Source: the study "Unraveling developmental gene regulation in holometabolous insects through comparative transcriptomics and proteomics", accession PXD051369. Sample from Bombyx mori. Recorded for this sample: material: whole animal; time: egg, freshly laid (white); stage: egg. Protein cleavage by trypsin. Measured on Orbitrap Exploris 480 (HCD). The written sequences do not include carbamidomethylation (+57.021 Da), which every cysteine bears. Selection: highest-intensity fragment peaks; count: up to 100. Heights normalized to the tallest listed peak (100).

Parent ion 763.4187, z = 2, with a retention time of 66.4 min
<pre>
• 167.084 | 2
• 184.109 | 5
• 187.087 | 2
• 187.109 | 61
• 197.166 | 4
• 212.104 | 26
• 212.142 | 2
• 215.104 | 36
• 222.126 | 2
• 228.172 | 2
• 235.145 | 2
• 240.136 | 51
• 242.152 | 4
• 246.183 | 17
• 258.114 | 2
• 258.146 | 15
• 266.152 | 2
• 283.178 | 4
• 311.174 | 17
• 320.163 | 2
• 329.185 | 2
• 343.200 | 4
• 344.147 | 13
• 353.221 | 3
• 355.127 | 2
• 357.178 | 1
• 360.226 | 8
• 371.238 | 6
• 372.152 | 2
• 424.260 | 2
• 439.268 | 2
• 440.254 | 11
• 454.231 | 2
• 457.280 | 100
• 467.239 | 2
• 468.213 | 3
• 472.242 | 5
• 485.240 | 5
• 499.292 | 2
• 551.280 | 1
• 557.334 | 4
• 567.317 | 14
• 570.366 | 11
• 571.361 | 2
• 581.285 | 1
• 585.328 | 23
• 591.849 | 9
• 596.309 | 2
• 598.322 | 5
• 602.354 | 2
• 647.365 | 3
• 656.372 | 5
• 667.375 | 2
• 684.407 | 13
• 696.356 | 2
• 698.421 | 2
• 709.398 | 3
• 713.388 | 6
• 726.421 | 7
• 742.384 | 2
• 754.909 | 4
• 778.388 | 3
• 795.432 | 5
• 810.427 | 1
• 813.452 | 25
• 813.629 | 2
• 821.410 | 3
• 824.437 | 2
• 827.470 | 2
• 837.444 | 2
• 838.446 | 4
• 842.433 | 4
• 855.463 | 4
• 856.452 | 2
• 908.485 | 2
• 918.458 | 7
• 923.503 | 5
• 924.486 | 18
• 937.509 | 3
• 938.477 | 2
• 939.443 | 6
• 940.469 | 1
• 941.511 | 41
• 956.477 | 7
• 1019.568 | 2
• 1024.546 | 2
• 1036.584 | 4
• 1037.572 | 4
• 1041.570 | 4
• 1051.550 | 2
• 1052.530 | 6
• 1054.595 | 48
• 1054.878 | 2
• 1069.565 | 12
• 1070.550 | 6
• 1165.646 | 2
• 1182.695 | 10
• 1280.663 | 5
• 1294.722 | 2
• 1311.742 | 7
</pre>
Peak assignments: y2 +VK at 246.183; y3 +N at 360.226; y4 +P at 457.280; y5 +L at 570.366; y6 +N at 684.407; y7 +E at 813.452; y8 +Q at 941.511; y9 +L at 1054.595; y10 +K at 1182.695; y10++ at 591.849; y11 +E at 1311.742; y11++ at 656.372; b2 +DV at 215.104; b3 +E at 344.147; b4 +K at 472.242; b5 +L at 585.328; b6 +Q at 713.388; b7 +E at 842.433; b8 +N at 956.477; b9 +L at 1069.565; b11 +PN at 1280.663; y2-H2O at 228.172; y3-NH3 at 343.200; y4-H2O at 439.268; y4-NH3 at 440.254; y6-NH3 at 667.375; y7-H2O at 795.432; y8-H2O at 923.503; y8-NH3 at 924.486; y9-H2O at 1036.584; y9-NH3 at 1037.572; y11-NH3 at 1294.722; y11-H2O++ at 647.365; b4-H2O at 454.231; b5-H2O at 567.317; b6-NH3 at 696.356; b8-NH3 at 939.443; b9-H2O at 1051.550; b9-NH3 at 1052.530; a2 at 187.109; a5 at 557.334; a9 at 1041.570; parent-NH3++ at 754.909; internal-PN-CO at 184.109; internal-PN at 212.104; internal-EK-H2O at 240.136; internal-LQ at 242.152; internal-EK at 258.146; internal-PNV at 311.174; internal-ENL at 357.178; internal-QEN at 372.152; internal-LPNV at 424.260; internal-LQEN at 485.240; internal-EKLQ at 499.292
Match: DVEKLQENLPNVK
Confidence: 0.99
Modified residues: none
Intensity explained: 85%
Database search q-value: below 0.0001
Source protein: Egg-specific protein (693022, Q17219)
Location: 509-521
Measured neutral mass: 1524.823 Da